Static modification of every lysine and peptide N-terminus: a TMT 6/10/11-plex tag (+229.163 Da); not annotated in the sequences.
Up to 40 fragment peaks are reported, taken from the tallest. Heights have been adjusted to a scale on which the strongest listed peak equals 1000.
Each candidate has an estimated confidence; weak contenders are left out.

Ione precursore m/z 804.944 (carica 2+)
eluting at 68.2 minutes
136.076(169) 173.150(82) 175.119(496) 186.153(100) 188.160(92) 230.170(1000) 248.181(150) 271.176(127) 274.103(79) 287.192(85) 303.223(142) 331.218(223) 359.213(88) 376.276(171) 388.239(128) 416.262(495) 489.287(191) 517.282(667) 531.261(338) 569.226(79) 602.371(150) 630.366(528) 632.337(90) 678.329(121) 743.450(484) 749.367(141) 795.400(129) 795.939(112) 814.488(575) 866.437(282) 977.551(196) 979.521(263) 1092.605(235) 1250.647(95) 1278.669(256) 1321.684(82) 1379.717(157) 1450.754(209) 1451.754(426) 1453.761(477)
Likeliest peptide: TGEIIAYSEGAIR
Match confidence: 0.99
Chemical formula: C68[13C]4H118N17[15N]O23 | Calculated mass: 1607.8722 Da | Matched intensity: 73% | Cleavages seen: 11 of 12 | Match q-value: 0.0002 | Protein match: ER membrane protein complex subunit 6 (EMC6, Q9VBZ8) | Position in protein: 11-23 | Precursor neutral mass: 1607.873 Da | Residues the ladder does not order: S8-E9
Marked peaks:
y1	175.119
y4	416.262
y6	632.337
y7	795.400
y8	866.437
y9	979.521
y10	1092.605
y12	1278.669
b1	331.218
b2	388.239
b3	517.282
b4	630.366
b5	743.450
b6	814.488
b7	977.551
b10	1250.647
b11	1321.684
y2-NH3	271.176
a1	303.223
a3	489.287
a4	602.371
parent-H2O(2+)	795.939
int. SEG	274.103
Y immonium	136.076
whole tag	230.170

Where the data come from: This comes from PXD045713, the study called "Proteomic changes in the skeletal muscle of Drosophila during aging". The specimen is from Drosophila melanogaster. Recorded for this sample: run type: fraction series; strain: w1118; material: thorax (skeletal muscle), male; mixed conditions: age 1 week and 8 weeks; fraction: 13. Digestion of the proteins employed trypsin. Instrument = Orbitrap Fusion; fragmentation = HCD.